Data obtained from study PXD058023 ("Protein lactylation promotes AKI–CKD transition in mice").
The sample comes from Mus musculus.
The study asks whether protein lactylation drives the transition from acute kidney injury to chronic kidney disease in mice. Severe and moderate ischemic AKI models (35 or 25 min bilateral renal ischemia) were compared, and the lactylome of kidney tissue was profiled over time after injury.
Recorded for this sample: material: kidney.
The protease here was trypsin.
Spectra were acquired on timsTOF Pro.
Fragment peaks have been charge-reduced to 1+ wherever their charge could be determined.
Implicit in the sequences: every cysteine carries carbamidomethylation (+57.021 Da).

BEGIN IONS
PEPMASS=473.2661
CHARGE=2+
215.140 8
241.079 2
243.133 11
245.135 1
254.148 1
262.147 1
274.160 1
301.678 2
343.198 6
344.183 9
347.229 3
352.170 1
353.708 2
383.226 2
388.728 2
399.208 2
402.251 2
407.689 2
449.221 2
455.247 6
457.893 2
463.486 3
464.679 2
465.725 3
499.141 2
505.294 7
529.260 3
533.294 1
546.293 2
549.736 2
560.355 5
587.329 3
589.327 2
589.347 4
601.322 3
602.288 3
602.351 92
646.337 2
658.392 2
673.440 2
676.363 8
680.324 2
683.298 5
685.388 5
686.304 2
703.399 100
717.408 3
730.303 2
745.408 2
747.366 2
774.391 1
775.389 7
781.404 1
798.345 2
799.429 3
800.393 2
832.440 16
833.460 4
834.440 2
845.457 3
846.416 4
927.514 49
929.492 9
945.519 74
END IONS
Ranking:
- LETPSAK(lac)K - moderate
- LETPSAKK(lac) - very weak
Assigned peaks (best match):
y2 +K(lac)K: 347.229
y4 +SA: 505.294
y5 +P: 602.351
y5²⁺: 301.678
y6 +T: 703.399
y7 +E: 832.440
b2 +LE: 243.133
b3 +T: 344.183
b7: 799.429
y6-H2O: 685.388
y6-H2O²⁺: 343.198
b7-H2O: 781.404
a2: 215.140
prec: 945.519